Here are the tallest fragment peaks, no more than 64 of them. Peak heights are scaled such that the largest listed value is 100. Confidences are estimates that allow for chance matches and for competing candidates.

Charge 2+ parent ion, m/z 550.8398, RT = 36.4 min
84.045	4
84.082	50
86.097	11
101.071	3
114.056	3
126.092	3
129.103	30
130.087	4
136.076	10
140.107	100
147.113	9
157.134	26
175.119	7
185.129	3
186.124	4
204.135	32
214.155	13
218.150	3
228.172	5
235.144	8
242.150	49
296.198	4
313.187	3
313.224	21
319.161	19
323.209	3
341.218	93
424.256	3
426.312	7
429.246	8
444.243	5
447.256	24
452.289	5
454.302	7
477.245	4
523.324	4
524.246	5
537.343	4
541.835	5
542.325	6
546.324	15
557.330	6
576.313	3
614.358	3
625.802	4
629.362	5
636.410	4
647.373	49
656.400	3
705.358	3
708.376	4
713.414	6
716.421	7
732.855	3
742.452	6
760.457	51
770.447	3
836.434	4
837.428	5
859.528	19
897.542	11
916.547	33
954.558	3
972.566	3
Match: K(+56.03)GVITVKDGK (strong, 90%)
Modified residues: propionylation on K1; Monoisotopic mass: 1099.6601 Da; Precursor neutral mass: 1099.665 Da; Order not fixed by the main ion series: none
Peak labels: 84.082 (imm. K-NH3); 86.097 (imm. L/I); 129.103 (y1-H2O); 130.087 (y1-NH3); 147.113 (y1); 157.134 (a1); 186.124 (y2-H2O); 204.135 (y2); 214.155 (a2); 228.172 (VK internal); 242.150 (b2); 313.224 (a3); 319.161 (y3); 323.209 (b3-H2O); 341.218 (b3); 429.246 (y4-H2O); 444.243 (TVKD internal); 447.256 (y4); 454.302 (b4); 537.343 (b5-H2O); 541.835 (precursor-H2O 2+); 542.325 (precursor-NH3 2+); 546.324 (y5); 629.362 (y6-H2O); 636.410 (b6-H2O); 647.373 (y6); 742.452 (y7-H2O); 760.457 (y7); 859.528 (y8); 897.542 (b8); 916.547 (y9); 954.558 (b9)

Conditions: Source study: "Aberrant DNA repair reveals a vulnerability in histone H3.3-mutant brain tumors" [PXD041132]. The biological source of the sample is Homo sapiens. Sample conditions: strain: U2OS; material: cells (histone gel bands from total extract). Enzymatic digestion was performed using trypsin. Peptides were fragmented with HCD and the spectra were recorded on Q Exactive HF.